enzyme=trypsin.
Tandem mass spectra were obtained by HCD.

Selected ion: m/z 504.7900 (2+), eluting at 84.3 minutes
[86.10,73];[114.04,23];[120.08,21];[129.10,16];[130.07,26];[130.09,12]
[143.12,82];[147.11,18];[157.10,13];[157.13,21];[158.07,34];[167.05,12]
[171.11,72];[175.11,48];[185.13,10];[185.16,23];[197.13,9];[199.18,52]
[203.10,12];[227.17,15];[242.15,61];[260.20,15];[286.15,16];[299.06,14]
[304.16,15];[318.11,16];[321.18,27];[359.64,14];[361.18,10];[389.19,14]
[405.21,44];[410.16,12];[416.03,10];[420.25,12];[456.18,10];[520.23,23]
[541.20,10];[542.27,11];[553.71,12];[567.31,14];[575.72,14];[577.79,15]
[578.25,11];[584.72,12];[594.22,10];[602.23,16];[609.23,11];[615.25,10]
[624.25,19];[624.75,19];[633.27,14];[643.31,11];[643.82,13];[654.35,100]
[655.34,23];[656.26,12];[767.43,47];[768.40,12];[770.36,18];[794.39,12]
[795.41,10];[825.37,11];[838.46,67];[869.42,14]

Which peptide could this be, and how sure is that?
1. GLAISFVSSK (secure)

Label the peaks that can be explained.
147.11	y1
321.18	y3
420.25	y4
567.31	y5
654.35	y6
767.43	y7
838.46	y8
171.11	b2
242.15	b3
129.10	y1-18
130.09	y1-17
143.12	a2
157.13	int LA-28
185.13	int LA
86.10	immonium L/I
120.08	immonium F

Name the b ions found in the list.
b2 and b3.

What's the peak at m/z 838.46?
m/z 838.46: y8, the last 8 residues (AISFVSSK), charge 1+.